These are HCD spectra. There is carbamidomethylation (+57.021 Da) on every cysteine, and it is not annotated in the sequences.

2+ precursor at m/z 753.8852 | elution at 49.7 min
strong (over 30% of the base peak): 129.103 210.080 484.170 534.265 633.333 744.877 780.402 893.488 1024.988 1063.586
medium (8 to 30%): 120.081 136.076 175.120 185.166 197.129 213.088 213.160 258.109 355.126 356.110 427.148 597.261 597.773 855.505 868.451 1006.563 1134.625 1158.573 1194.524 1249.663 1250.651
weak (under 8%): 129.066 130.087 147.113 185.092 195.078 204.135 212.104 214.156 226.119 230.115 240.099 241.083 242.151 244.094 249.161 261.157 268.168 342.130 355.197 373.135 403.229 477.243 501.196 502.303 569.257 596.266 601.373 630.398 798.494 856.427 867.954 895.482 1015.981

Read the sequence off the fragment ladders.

Precursor neutral mass is 1505.756 Da (m/z 753.8852, charge state 2+).

Stepping through the y ions from the C-terminus, beginning from water plus a proton (19.018):
y1 175.120: +156.102 = R
y 477.243: +302.123 = a gap, left open
y 534.265: +57.022 = G
y 633.333: +99.068 = V
y 780.402: +147.069 = F
y 893.488: +113.086 = L/I
y 1006.563: +113.075 = L/I
y 1063.586: +57.023 = G
y 1134.625: +71.039 = A
y 1249.663: +115.038 = D
Subtract the last y ion from the whole peptide (MH+): 257.10 = possibly A + W, or C(+57.02) + P, or E + Q (order not shown)

The b series goes from the N-terminus, and its starting value is a proton (1.007):
b2 258.109: +257.102 = possibly A + W, or C(+57.02) + P, or E + Q (order not shown)
b3 373.135: +115.026 = D
b 501.196: +128.061 = possibly Q, or A + G (order not shown)

Combined: {257.102}DAGLLFVG{302.123}R. These steps give only the mass of each gap. Any L could be I.

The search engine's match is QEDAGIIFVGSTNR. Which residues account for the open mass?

Gap 257.102 -> QE (257.101)
Gap 302.123 -> STN (302.123)
Whole peptide: calculated 1505.747 Da, measured 1505.756.

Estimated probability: 99%
What each peak is:
175.120,y1
477.243,y4
534.265,y5
633.333,y6
780.402,y7
893.488,y8
1006.563,y9
1063.586,y10
1134.625,y11
1249.663,y12
258.109,b2
373.135,b3
501.196,b5
240.099,b2-H2O
241.083,b2-NH3
355.126,b3-H2O
356.110,b3-NH3
427.148,b4-NH3
484.170,b5-NH3
596.266,b6-H2O
597.261,b6-NH3
856.427,b8-H2O
230.115,a2
744.877,precursor-H2O 2+
129.066,internal AG
242.151,internal AGI
244.094,internal DAG
120.081,immonium F